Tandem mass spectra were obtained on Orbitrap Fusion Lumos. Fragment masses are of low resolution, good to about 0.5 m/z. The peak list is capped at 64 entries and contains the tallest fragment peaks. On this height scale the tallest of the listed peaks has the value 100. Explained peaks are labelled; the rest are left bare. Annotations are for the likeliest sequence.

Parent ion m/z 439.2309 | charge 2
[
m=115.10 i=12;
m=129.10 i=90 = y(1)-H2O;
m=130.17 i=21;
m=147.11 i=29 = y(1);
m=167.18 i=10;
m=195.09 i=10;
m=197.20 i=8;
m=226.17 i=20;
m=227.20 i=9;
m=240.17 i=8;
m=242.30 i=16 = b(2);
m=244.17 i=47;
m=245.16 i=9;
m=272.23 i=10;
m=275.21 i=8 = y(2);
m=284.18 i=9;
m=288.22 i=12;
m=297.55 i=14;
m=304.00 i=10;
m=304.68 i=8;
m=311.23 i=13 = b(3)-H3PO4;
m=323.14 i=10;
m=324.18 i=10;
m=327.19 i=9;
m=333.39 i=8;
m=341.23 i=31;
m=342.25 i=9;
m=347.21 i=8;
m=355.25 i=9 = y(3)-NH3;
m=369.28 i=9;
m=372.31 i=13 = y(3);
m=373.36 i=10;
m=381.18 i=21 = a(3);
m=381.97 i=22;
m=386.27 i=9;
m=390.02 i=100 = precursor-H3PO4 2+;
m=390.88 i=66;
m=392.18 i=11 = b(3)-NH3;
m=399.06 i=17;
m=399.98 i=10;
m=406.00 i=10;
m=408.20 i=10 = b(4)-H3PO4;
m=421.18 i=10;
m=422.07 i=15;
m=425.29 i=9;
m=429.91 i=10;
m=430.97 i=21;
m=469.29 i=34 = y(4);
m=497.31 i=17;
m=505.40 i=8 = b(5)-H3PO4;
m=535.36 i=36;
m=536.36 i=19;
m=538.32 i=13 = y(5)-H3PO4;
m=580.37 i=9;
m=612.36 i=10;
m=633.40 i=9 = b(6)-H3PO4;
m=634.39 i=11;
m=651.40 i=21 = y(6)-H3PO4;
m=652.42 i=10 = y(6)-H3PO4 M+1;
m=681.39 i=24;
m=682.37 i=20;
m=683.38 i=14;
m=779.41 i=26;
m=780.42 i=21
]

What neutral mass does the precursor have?
876.447 Da, from (m/z − 1.00728) × 2.

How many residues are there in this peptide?
Residues: 7.

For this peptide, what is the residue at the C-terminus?
The residue is lysine (K).

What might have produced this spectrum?
- KLS(+79.97)PPQK 85%
- KLS(+79.97)PQPK 10%

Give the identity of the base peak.
Ion: precursor-H3PO4 2+. m/z: 390.02. Corresponds to the whole peptide after loss of phosphoric acid.

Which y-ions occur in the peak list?
y1, y2, y3 and y4.

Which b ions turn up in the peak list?
b2.